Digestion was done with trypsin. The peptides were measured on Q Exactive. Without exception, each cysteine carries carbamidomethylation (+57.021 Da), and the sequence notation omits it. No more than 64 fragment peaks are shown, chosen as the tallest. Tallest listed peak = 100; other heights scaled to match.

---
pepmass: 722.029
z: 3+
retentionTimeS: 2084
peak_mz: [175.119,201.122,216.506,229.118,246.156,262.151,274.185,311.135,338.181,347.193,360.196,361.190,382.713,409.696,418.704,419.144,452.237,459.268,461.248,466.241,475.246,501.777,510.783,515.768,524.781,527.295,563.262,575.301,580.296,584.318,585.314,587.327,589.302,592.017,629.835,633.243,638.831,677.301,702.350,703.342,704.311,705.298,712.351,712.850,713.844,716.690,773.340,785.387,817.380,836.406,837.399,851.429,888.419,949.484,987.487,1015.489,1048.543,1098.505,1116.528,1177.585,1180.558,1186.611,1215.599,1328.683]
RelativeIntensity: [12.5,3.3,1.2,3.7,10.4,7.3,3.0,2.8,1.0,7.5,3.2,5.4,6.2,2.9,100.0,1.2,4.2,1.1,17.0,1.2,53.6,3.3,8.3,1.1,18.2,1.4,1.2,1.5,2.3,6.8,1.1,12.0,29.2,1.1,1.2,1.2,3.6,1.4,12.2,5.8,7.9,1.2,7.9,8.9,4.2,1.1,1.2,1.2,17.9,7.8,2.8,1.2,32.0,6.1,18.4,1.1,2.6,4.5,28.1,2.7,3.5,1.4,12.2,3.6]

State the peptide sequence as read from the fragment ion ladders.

Converting the precursor at m/z 722.029 (3+) to neutral mass gives 2163.065 Da.

y series | from C-terminus | start H2O + H+ (19.018):
y1 175.119: +156.101 = R
y2 246.156: +71.037 = A
y3 360.196: +114.040 = N
y4 459.268: +99.072 = V
y5 587.327: +128.059 = Q
y6 702.350: +115.023 = D
y7 817.380: +115.030 = D
y8 888.419: +71.039 = A
y9 987.487: +99.068 = V
y10 1116.528: +129.041 = E
y11 1215.599: +99.071 = V
y12 1328.683: +113.084 = L/I
The gap from the last y ion to the whole peptide (MH+) is 835.39, which corresponds to an unread stretch

From the N-terminus, the b series, with one proton (1.007) as its origin:
b 527.295: +526.288 = an unread stretch
b 584.318: +57.023 = G
b 836.406: +252.088 = a mass that would fit D + H
b 949.484: +113.078 = L/I
b 1177.585: +228.101 = a mass that would fit D + L/I, or E + V, or M + P, or N + N

Result: [526.288]G[252.088]LVEVADDQVNAR, incomplete where a mass is shown. Leu and Ile weigh the same, so both are written L.

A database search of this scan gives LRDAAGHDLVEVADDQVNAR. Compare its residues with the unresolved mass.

LRDAA accounts for the 526.288 gap (calc. 526.286).
HD accounts for the 252.088 gap (calc. 252.086).
The peptide's calculated mass is 2163.067 Da.

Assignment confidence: very strong
Peak identities: y1 (175.119); internal DL-CO (201.122); internal DL (229.118); y2 (246.156); y3 (360.196); b7(2+) (361.190); b8-H2O(2+) (409.696); b8(2+) (418.704); y4 (459.268); b9-H2O(2+) (466.241); b9(2+) (475.246); b10(2+) (524.781); b5 (527.295); b11-H2O(2+) (580.296); b6 (584.318); y5 (587.327); b11(2+) (589.302); b12-H2O(2+) (629.835); b12(2+) (638.831); y6 (702.350); y13-NH3(2+) (713.844); y7 (817.380); b8 (836.406); y8 (888.419); b9 (949.484); y9 (987.487); y10 (1116.528); b11 (1177.585); y11 (1215.599); y12 (1328.683)